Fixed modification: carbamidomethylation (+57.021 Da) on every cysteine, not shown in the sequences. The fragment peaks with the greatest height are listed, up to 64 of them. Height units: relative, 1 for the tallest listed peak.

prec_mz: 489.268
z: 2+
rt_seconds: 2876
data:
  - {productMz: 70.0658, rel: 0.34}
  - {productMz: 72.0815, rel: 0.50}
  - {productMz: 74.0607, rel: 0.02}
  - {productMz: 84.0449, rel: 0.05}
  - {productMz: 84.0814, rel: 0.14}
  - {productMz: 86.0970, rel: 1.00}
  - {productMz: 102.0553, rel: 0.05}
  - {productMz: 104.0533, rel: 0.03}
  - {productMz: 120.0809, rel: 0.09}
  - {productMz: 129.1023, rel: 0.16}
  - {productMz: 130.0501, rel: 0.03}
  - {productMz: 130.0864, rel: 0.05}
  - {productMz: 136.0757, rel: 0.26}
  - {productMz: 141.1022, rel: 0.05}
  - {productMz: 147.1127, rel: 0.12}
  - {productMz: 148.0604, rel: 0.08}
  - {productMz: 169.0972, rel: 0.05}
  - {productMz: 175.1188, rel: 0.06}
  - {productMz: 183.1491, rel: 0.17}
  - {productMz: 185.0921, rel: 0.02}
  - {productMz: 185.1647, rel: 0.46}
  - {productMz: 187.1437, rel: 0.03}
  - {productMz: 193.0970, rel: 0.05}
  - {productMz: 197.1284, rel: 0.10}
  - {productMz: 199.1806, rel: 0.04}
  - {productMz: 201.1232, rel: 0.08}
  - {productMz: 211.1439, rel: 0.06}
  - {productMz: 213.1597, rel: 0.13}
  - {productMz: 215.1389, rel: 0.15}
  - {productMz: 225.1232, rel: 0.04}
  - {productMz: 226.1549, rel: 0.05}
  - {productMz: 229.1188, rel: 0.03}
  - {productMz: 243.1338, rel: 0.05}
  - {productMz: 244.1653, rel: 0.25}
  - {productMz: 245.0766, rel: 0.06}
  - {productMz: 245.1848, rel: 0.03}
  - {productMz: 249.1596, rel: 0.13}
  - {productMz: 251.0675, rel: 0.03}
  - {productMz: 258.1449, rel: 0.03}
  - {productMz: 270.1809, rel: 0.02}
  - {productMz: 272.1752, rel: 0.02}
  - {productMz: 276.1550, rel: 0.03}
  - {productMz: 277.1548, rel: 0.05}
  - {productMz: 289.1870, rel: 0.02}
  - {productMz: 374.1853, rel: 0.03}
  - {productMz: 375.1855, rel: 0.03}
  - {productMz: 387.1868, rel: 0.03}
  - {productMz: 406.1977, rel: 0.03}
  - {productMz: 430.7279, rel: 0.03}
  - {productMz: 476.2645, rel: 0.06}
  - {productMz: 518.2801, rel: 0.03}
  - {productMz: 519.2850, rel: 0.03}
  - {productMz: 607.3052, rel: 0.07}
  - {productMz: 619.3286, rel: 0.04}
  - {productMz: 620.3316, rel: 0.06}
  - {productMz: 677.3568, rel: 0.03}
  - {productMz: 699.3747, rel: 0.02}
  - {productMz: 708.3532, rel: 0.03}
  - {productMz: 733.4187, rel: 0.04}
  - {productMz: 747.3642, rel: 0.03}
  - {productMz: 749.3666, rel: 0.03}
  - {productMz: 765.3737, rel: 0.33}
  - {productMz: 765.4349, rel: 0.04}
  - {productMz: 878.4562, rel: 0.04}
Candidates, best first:
1. VLGTMAMVR 99%
Modifications: none
Theoretical neutral mass: 976.5198 Da
Bonds covered: 6 of 8
Labelled peaks: 72.0815 = immonium V; 74.0607 = immonium T; 86.0970 = immonium L/I; 104.0533 = immonium M; 175.1188 = y1; 185.1647 = a2; 213.1597 = b2; 270.1809 = b3; 374.1853 = y7-H2O(2+); 430.7279 = y8-H2O(2+); 476.2645 = y4; 607.3052 = y5; 708.3532 = y6; 747.3642 = y7-H2O; 765.3737 = y7; 878.4562 = y8

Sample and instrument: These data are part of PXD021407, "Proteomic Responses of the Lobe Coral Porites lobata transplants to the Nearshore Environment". Taxonomy: Porites lobata. Conditions of this sample: material: coral fragment; extract: host S9 post-mitochondrial protein fraction, tryptic digest. Enzymatic digestion was performed using trypsin. MS/MS on Q Exactive, fragmentation by HCD.